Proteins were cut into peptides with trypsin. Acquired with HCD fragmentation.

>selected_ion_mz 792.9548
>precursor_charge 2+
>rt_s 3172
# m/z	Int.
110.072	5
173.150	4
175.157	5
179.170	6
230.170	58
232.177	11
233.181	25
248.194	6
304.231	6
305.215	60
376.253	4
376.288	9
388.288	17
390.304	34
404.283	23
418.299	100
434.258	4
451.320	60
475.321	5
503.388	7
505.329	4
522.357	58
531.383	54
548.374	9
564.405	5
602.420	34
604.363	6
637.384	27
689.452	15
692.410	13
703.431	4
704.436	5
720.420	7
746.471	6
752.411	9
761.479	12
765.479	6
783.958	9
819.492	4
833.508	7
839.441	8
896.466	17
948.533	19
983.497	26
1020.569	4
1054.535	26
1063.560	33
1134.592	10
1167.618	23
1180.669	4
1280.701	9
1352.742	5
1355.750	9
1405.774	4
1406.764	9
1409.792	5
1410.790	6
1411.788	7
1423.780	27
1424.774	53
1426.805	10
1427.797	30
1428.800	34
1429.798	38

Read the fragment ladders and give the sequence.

The precursor at m/z 792.9548, charge 2+, has a neutral mass of 1583.895 Da.

y series, read from the C-terminus, starting from water plus a proton (19.018):
y1 451.320: +432.302 = K(+304.21)
y2 522.357: +71.037 = A
y3 637.384: +115.027 = D
y4 752.411: +115.027 = D
y5 839.441: +87.030 = S
y6 896.466: +57.025 = G
y7 983.497: +87.031 = S
y8 1054.535: +71.038 = A
y9 1167.618: +113.083 = L/I
Final y -> MH+: 417.28 = L/I with the terminal +304.21

b ladder as read from the N-terminus, with a proton (1.007) as the base:
b1 418.299: +417.292 = L/I with the terminal +304.21
b2 531.383: +113.084 = L/I
b3 602.420: +71.037 = A
b4 689.452: +87.032 = S
b5 746.471: +57.019 = G
b6 833.508: +87.037 = S
b7 948.533: +115.025 = D
b8 1063.560: +115.027 = D
b9 1134.592: +71.032 = A
Spacing between the final b ion and MH+ minus water: 432.30 = K(+304.21)

The spectrum matches (tmtpro)-LLASGSDDAK(tmtpro), whose calculated mass is 1583.902 Da. The mass differences alone cannot distinguish L from I.

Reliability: 90%
Fragment annotation: 305.215 whole tag; 390.304 a1; 418.299 b1; 451.320 y1; 503.388 a2; 505.329 y2-NH3; 522.357 y2; 531.383 b2; 602.420 b3; 637.384 y3; 689.452 b4; 746.471 b5; 752.411 y4; 783.958 parent-H2O 2+; 833.508 b6; 839.441 y5; 896.466 y6; 948.533 b7; 983.497 y7; 1054.535 y8; 1063.560 b8; 1134.592 b9; 1167.618 y9
Likely also present: (tmtpro)-VTSQVSNLK(tmtpro) (2+, m/z 792.49): 564.405 y2; 720.420 b4; 765.479 y4; 819.492 b5; 1020.569 b7